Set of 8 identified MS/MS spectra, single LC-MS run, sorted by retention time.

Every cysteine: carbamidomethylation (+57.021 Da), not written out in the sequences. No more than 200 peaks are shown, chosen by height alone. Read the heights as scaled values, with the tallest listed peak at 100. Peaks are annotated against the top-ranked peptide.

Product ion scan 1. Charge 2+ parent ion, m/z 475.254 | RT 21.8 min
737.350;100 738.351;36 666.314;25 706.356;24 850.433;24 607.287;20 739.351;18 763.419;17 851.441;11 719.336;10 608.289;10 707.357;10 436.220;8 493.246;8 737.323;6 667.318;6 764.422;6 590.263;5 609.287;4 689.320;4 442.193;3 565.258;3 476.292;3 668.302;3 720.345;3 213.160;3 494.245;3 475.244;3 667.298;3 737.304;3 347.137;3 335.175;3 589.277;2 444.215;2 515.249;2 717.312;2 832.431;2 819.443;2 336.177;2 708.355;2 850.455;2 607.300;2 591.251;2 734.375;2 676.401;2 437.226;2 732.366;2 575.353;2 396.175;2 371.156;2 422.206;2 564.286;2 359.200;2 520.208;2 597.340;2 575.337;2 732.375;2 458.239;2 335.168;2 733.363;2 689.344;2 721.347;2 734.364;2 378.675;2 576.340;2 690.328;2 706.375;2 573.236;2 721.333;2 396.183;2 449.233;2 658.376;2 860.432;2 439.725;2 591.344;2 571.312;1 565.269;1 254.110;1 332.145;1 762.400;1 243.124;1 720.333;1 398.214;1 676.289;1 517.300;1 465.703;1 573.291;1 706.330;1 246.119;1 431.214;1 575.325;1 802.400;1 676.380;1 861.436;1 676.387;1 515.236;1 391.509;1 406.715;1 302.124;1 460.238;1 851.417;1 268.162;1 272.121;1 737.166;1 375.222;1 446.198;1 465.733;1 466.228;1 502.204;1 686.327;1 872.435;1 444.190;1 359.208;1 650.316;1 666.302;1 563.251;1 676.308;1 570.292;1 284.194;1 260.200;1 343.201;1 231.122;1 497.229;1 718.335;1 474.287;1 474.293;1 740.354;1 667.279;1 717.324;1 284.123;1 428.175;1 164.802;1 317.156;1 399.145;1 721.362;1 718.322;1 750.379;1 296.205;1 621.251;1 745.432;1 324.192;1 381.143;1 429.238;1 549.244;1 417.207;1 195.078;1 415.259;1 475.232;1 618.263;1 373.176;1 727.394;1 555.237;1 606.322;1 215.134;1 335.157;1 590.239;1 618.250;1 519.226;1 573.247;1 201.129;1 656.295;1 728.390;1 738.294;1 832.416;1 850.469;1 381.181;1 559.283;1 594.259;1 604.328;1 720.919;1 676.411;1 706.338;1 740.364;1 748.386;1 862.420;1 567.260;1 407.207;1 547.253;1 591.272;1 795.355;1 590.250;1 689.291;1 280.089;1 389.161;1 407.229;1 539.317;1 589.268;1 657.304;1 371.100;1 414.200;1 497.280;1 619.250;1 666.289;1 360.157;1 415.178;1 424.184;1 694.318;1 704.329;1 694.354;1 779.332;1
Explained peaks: 213.16 (b2), 284.19 (b3), 332.15 (internal TET), 335.18 (y3), 417.21 (y8-NH3++), 436.22 (y4), 437.23 (y4 isotope), 547.25 (y5-H2O), 565.27 (y5), 666.31 (y6), 667.32 (y6 isotope), 719.34 (y7-H2O), 720.35 (y7-H2O isotope), 721.35 (y7-H2O 2nd isotope), 737.35 (y7), 738.35 (y7 isotope), 739.35 (y7 2nd isotope), 740.35 (y7 3rd isotope), 832.43 (y8-H2O), 850.43 (y8)
Sequences that fit:
1) VIATETGMK	99%
Chemical formula: C40H72N10O14S
Species: Candidatus Lokiarchaeum

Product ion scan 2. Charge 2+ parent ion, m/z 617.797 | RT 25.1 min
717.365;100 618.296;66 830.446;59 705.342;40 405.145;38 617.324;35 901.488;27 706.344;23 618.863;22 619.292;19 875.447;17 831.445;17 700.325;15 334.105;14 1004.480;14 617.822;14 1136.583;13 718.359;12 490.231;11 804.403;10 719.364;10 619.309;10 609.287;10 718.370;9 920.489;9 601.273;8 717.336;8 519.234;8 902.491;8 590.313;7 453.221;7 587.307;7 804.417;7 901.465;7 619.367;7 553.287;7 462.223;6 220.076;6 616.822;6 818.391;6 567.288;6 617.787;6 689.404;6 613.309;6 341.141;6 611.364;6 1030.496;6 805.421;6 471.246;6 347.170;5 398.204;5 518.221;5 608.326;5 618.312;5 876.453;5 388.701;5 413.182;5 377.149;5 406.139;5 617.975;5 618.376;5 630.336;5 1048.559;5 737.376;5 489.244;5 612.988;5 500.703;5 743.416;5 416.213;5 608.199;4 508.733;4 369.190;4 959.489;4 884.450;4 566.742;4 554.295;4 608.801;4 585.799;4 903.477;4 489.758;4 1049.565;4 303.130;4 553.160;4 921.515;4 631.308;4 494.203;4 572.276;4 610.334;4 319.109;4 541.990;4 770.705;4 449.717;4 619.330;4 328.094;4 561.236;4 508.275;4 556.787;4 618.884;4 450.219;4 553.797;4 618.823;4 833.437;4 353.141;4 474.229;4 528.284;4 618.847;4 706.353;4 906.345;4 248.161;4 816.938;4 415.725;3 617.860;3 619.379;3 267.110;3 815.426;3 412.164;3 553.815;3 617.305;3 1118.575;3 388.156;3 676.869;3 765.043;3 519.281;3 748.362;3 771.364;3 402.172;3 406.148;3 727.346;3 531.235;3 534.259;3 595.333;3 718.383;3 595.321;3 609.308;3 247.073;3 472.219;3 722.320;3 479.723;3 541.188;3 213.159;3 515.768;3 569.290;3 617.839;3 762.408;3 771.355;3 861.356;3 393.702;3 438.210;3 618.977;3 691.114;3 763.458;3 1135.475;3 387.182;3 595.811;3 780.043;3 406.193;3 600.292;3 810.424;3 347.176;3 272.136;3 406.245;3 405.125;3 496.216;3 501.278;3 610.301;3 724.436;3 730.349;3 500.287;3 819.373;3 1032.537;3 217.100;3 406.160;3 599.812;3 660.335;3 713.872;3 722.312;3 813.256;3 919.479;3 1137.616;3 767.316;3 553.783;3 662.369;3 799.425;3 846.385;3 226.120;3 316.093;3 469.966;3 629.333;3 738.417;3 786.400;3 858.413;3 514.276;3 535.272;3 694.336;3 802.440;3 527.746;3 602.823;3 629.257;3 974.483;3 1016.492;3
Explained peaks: 316.09 (b3-H2O), 334.11 (b3), 377.15 (a4), 405.15 (b4), 406.15 (b4 isotope), 415.73 (y7++), 472.22 (y4-H2O), 490.23 (y4), 518.22 (b5), 600.29 (y5-H2O), 601.27 (y5-NH3), 608.80 (p-H2O++), 609.29 (p-NH3++), 700.33 (y6-NH3), 717.37 (y6), 718.37 (y6 isotope), 727.35 (b7-H2O), 830.45 (y7), 831.45 (y7 isotope), 884.45 (y8-NH3), 901.49 (y8), 902.49 (y8 isotope), 1032.54 (y9)
Sequences that fit:
1) SDMAIVQNNSR	90%
Chemical formula: C48H83N17O19S
Species: Candidatus Lokiarchaeum

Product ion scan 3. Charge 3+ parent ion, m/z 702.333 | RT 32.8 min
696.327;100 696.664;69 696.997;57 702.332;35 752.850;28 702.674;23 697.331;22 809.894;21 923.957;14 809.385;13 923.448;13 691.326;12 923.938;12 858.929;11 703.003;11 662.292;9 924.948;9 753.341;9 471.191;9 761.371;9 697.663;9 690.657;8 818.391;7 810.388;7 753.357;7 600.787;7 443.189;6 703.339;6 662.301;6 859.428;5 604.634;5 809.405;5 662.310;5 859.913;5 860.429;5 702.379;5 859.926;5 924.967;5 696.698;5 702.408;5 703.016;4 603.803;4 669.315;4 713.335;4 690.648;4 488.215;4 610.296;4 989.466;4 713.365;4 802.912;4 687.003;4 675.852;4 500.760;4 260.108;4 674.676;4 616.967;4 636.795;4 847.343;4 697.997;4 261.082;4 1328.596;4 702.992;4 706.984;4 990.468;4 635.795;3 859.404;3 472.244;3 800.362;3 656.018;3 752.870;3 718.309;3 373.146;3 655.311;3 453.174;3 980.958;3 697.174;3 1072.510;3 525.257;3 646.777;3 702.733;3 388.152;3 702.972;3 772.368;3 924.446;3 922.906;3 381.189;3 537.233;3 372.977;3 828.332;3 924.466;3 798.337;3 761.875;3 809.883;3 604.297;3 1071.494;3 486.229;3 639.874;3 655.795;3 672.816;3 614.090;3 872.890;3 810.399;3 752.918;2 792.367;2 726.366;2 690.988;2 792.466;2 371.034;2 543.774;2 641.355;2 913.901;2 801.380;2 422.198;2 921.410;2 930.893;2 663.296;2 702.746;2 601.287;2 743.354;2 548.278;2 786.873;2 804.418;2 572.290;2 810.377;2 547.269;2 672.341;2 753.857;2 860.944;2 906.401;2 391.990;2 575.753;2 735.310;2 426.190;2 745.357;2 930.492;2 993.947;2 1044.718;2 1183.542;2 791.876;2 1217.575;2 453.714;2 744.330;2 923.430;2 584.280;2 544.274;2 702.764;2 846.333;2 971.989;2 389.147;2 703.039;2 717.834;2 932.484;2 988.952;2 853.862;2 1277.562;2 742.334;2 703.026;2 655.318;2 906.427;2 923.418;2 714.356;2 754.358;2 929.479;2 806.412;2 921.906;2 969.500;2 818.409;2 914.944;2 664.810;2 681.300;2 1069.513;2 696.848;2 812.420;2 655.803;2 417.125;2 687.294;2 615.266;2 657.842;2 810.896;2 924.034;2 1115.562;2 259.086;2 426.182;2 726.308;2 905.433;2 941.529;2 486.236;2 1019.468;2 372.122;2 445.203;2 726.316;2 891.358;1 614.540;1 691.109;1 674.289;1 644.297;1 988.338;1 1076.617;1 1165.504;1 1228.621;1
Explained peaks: 260.11 (b2), 372.12 (b3-NH3), 381.19 (y7++), 389.15 (b3), 417.13 (internal DDAD), 471.19 (b4-NH3), 486.23 (internal AREE), 488.22 (b4), 543.77 (b9++), 544.27 (b9++ isotope), 547.27 (y5), 584.28 (b5-NH3), 600.79 (b10++), 601.29 (b10++ isotope), 635.80 (b11-NH3++), 644.30 (b11++), 655.31 (b6-NH3), 662.30 (y6), 672.34 (b6), 672.82 (b12++), 696.33 (p-H2O+++), 696.66 (p-H2O+++ isotope), 697.00 (p-H2O+++ 2nd isotope), 697.33 (p-H2O+++ 3rd isotope), 702.33 (p+++), 713.34 (b13-H2O++), 743.35 (y7-H2O), 752.85 (y14++), 761.37 (y7), 809.39 (y15++), 809.88 (y15++ isotope), 818.39 (y8), 858.93 (y16++), 859.43 (y16++ isotope), 859.93 (y16++ 2nd isotope), 860.43 (y16++ 3rd isotope), 872.89 (b16++), 905.43 (y9), 914.94 (y17-NH3++), 921.41 (b17-H2O++), 921.91 (b17-H2O++ isotope), 923.45 (y17++), 923.96 (y17++ isotope), 924.47 (y17++ 2nd isotope), 924.97 (y17++ 3rd isotope), 1019.47 (y10), 1069.51 (b9-NH3), 1183.54 (b10-NH3), 1277.56 (y12)
Sequences that fit:
1) QMEVLAREENSGVDDADVK	99%
Chemical formula: C85H141N25O35S
Species: Candidatus Lokiarchaeum

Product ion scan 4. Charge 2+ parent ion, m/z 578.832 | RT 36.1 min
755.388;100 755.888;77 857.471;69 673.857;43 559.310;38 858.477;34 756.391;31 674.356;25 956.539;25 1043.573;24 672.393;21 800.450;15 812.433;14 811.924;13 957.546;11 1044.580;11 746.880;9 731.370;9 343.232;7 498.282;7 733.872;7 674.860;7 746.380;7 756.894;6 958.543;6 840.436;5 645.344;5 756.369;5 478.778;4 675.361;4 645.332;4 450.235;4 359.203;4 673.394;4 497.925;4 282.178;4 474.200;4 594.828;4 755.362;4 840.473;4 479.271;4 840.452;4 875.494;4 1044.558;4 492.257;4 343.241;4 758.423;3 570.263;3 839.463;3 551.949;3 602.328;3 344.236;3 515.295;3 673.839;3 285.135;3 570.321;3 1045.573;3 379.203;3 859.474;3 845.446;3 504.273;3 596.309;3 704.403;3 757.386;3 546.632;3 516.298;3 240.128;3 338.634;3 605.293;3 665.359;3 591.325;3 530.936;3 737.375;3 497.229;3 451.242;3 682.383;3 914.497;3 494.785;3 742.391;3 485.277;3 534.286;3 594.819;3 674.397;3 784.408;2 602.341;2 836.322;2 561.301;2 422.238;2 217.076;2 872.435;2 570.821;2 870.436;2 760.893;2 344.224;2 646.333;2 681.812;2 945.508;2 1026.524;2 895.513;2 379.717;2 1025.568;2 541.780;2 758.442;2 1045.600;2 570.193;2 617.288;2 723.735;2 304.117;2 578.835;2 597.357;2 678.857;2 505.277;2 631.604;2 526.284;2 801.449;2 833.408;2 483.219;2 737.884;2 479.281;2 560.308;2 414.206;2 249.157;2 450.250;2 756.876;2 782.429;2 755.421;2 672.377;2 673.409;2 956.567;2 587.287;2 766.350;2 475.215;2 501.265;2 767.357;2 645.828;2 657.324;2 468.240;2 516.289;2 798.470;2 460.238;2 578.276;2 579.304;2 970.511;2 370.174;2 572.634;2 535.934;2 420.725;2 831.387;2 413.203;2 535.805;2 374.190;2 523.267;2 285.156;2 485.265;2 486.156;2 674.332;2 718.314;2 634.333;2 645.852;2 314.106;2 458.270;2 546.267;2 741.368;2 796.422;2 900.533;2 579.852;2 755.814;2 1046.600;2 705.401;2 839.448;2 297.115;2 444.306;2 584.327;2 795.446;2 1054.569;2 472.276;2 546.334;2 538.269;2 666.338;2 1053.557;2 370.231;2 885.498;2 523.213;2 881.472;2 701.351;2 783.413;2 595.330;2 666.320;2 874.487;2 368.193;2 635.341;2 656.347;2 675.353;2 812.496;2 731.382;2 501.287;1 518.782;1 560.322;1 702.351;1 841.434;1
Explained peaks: 282.18 (b3-H2O), 285.16 (internal VGQ), 343.23 (y3), 344.24 (y3 isotope), 413.20 (internal SEPV), 420.73 (y8-NH3++), 468.24 (b5-NH3), 472.28 (y4), 478.78 (y9++), 479.28 (y9++ isotope), 485.28 (b5), 559.31 (y5), 570.32 (p-NH3++), 570.82 (p-NH3++ isotope), 578.84 (p++), 672.39 (y6), 673.39 (y6 isotope), 782.43 (y7-H2O), 783.41 (y7-NH3), 796.42 (b8-H2O), 800.45 (y7), 801.45 (y7 isotope), 839.46 (y8-H2O), 840.45 (y8-NH3), 840.47 (y8-H2O isotope), 857.47 (y8), 858.48 (y8 isotope), 859.47 (y8 2nd isotope), 956.54 (y9), 957.55 (y9 isotope), 958.54 (y9 2nd isotope), 1025.57 (y10-H2O), 1043.57 (y10), 1044.58 (y10 isotope)
Sequences that fit:
1) LSVGQISEPVK	99%
Chemical formula: C51H89N13O17
Species: Candidatus Lokiarchaeum

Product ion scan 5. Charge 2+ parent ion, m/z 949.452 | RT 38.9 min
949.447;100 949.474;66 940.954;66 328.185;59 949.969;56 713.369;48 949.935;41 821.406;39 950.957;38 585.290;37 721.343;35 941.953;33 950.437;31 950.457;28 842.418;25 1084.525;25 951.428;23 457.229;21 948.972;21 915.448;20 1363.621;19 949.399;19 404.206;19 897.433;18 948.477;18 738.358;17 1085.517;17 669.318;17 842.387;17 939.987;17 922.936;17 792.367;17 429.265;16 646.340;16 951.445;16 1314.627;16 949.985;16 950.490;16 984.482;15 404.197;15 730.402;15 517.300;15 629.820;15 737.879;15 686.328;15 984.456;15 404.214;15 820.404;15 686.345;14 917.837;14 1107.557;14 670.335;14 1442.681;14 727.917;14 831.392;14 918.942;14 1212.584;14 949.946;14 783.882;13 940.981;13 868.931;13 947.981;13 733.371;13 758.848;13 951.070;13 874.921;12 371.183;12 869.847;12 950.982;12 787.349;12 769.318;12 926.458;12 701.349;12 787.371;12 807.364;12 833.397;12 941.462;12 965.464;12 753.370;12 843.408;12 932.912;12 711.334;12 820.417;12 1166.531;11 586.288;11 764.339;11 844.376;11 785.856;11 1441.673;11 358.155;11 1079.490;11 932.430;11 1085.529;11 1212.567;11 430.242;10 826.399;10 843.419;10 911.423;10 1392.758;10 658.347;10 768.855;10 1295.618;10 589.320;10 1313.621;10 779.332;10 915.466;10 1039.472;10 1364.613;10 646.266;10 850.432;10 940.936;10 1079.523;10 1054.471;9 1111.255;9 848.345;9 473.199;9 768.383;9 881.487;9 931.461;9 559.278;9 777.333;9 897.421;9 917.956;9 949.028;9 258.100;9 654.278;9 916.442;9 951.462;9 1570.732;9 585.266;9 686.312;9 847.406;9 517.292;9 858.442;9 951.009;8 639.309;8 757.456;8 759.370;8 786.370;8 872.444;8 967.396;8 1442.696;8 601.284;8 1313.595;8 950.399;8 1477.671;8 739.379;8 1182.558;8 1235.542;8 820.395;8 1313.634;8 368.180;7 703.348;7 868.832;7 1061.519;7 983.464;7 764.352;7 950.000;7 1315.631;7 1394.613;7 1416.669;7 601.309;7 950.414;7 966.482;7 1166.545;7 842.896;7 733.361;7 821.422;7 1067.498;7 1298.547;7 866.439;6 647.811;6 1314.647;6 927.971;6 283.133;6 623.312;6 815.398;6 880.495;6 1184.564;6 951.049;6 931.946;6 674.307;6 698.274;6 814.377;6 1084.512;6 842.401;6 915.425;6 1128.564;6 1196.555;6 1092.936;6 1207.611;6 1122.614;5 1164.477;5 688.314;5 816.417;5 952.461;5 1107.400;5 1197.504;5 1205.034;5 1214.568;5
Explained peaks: 328.19 (b3), 404.21 (y3), 457.23 (b4), 517.30 (y4), 585.29 (b5), 586.29 (b5 isotope), 646.34 (y5), 669.32 (b6-NH3), 686.33 (b6), 721.34 (y12++), 733.37 (y6), 785.86 (y13++), 820.40 (y7), 833.40 (y14-H2O++), 842.42 (y14++), 897.43 (b8-H2O), 915.45 (b8), 940.94 (p-NH3++), 965.46 (y8-H2O), 983.46 (y8), 1067.50 (y9-NH3), 1084.53 (y9), 1085.53 (y9 isotope), 1212.57 (y10), 1235.54 (b11-NH3), 1295.62 (y11-H2O), 1313.62 (y11), 1314.63 (y11 isotope), 1315.63 (y11 2nd isotope), 1363.62 (b12-H2O), 1364.61 (b12-H2O isotope), 1441.67 (y12), 1442.68 (y12 isotope), 1477.67 (b13-NH3), 1570.73 (y13)
Sequences that fit:
1) DVLEQTQTYSSEIQEK	99%
Chemical formula: C80H128N20O33
Species: Candidatus Lokiarchaeum

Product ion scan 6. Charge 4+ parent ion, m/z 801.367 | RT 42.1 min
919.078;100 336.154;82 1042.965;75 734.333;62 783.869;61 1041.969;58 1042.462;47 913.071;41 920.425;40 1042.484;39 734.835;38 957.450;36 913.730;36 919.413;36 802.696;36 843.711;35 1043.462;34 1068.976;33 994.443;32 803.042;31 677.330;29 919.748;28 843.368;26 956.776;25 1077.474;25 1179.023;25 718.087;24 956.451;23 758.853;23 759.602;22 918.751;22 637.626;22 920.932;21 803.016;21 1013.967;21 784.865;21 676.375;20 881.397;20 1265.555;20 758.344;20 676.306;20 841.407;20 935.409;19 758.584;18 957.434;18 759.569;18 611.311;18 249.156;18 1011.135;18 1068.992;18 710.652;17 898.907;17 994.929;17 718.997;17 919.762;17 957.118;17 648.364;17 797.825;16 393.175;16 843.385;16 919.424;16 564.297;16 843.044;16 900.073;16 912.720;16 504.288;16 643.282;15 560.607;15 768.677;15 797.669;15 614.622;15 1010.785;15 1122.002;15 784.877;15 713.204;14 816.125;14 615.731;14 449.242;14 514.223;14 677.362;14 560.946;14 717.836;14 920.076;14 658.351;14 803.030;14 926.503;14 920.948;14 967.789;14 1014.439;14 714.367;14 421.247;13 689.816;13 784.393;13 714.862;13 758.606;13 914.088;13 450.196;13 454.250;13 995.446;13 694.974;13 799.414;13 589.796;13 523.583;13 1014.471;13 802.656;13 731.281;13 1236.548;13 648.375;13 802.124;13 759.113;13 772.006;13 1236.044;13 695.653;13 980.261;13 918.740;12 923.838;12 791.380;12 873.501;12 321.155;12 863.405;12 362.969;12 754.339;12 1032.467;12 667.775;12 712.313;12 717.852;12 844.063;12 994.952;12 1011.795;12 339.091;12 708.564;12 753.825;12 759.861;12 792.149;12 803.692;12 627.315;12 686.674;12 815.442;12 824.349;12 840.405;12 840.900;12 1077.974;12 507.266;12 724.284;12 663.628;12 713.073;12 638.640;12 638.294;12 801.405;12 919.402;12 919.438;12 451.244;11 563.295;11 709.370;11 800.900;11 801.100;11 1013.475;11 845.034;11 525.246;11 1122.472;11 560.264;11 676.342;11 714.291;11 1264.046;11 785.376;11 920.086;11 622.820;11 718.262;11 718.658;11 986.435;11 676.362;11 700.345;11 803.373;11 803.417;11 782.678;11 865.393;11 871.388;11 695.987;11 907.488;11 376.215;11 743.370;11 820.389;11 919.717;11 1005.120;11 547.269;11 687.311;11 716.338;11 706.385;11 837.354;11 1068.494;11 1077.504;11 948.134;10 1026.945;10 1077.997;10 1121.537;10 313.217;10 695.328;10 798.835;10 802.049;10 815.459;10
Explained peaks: 336.15 (b3), 449.24 (b4), 547.27 (y10++), 560.61 (y15+++), 560.95 (y15+++ isotope), 611.31 (y11++), 637.63 (y17+++), 658.35 (b7-H2O), 676.38 (b7), 694.97 (y19+++), 718.66 (y20+++), 719.00 (y20+++ isotope), 734.33 (y13++), 734.84 (y13++ isotope), 758.34 (y29++++), 783.87 (y14++), 840.41 (y15++), 840.90 (y15++ isotope), 841.41 (y15++ 2nd isotope), 843.04 (y24+++), 843.39 (y24+++ isotope), 918.74 (y27+++), 920.43 (y16++), 920.93 (y16++ isotope), 956.45 (y28+++), 986.44 (b29+++), 1010.79 (y29+++), 1013.48 (y18++), 1032.47 (b11-NH3), 1041.97 (y19++), 1042.46 (y19++ isotope), 1042.97 (y19++ 2nd isotope), 1043.46 (y19++ 3rd isotope), 1068.49 (y20-H2O++), 1068.98 (y20-NH3++), 1068.99 (y20-H2O++ isotope), 1077.47 (y20++), 1077.97 (y20++ isotope), 1264.05 (y24++)
Sequences that fit:
1) TAYIGGIGNDSAGDACLVDMQNHHVDTSGVK	90%
Chemical formula: C132H208N40O49S2
Species: Candidatus Lokiarchaeum

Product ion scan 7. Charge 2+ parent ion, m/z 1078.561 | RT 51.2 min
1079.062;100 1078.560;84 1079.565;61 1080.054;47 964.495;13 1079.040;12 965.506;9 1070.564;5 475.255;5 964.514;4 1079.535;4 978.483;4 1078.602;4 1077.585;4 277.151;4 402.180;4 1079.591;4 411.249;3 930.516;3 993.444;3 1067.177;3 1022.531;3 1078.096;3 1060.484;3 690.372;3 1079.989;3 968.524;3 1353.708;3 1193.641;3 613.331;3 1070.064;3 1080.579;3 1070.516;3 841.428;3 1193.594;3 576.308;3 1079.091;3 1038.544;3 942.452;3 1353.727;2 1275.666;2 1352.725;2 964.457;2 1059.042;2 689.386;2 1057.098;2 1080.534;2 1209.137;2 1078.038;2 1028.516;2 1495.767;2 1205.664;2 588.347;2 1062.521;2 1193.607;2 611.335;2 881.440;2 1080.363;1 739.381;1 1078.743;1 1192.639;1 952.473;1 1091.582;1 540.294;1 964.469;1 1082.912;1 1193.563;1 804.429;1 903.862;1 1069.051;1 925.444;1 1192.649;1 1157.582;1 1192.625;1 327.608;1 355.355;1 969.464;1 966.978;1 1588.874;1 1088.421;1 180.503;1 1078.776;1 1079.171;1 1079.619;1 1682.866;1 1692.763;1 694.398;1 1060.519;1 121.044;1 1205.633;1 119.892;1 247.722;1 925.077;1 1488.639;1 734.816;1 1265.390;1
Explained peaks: 411.25 (y3), 475.26 (b4), 540.29 (y4), 576.31 (b5), 611.34 (y5), 689.39 (b6), 739.38 (y6), 804.43 (b7), 841.43 (y14++), 964.50 (y8), 965.51 (y8 isotope), 1062.52 (b9-NH3), 1070.06 (p-NH3++), 1070.56 (p-NH3++ isotope), 1078.56 (p++), 1192.63 (b10), 1205.63 (y10), 1352.73 (y11), 1353.73 (y11 isotope)
Sequences that fit:
1) TPIYTLDFQIPQQAEHVR	99%
Chemical formula: C98H150N26O29
Species: Candidatus Lokiarchaeum

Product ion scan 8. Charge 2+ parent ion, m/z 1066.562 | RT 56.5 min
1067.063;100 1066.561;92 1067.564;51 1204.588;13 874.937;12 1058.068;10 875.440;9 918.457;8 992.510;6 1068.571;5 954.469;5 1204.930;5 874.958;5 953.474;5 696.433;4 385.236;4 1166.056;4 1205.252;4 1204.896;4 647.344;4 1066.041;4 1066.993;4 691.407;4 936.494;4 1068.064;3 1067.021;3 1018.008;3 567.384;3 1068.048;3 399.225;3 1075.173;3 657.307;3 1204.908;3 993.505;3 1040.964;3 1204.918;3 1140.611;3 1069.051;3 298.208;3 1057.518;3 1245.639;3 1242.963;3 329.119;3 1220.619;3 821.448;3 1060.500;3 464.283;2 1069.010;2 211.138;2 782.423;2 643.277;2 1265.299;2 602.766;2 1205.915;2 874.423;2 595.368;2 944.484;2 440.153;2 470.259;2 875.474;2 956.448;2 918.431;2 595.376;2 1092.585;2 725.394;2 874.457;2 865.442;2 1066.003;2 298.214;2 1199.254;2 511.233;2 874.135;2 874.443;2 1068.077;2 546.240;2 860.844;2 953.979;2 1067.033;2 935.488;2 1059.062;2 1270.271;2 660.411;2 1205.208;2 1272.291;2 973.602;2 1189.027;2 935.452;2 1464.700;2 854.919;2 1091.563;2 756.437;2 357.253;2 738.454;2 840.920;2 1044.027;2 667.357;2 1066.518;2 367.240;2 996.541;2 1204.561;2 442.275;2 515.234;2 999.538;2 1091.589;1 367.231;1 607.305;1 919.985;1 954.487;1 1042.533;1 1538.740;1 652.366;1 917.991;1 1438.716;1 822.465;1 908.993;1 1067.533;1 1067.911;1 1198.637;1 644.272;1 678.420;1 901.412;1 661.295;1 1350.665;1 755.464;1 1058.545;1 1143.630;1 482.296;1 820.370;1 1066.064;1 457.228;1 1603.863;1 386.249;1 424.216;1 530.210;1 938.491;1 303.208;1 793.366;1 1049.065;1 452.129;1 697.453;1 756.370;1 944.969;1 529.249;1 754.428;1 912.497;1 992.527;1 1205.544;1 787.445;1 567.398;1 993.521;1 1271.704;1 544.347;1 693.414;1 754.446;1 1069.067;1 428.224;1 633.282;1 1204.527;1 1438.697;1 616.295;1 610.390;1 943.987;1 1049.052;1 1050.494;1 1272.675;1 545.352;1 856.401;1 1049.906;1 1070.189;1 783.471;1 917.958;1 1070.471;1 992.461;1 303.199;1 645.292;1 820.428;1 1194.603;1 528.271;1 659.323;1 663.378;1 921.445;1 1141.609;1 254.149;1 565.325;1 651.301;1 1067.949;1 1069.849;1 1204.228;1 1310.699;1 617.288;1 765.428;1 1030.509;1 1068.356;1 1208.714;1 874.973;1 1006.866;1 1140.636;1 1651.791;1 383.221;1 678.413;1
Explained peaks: 298.21 (b3), 303.20 (y3), 367.23 (b4-H2O), 464.28 (b5-H2O), 482.30 (b5), 544.35 (y5), 567.38 (a6), 595.38 (b6), 678.42 (b7-H2O), 691.41 (y6), 696.43 (b7), 755.46 (a8), 783.47 (b8), 865.44 (y16-H2O++), 874.44 (y16++), 912.50 (b9), 917.96 (y17++), 918.46 (y8-NH3), 935.49 (y8), 944.48 (y18-H2O++), 944.97 (y18-NH3++), 953.47 (y18++), 953.98 (y18++ isotope), 954.49 (y18++ 2nd isotope), 992.51 (y9), 993.51 (y9 isotope), 993.52 (y9 isotope), 1058.07 (p-NH3++), 1066.56 (p++), 1091.56 (y10), 1140.61 (b11), 1141.61 (b11 isotope), 1220.62 (y11)
Sequences that fit:
1) LLASPLTSEEVGDEFQLGVK	99%
Chemical formula: C95H154N22O33
Species: Candidatus Lokiarchaeum

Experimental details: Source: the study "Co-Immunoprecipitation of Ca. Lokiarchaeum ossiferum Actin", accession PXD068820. Material from Candidatus Lokiarchaeum ossiferum was analysed. Sample conditions: material: formaldehyde-crosslinked cell lysate; treatment: anti-Lokiactin antibody pull-down; extract: immunoprecipitation, on-bead digest. Enzymatic digestion was performed using trypsin. Data were collected on timsTOF HT.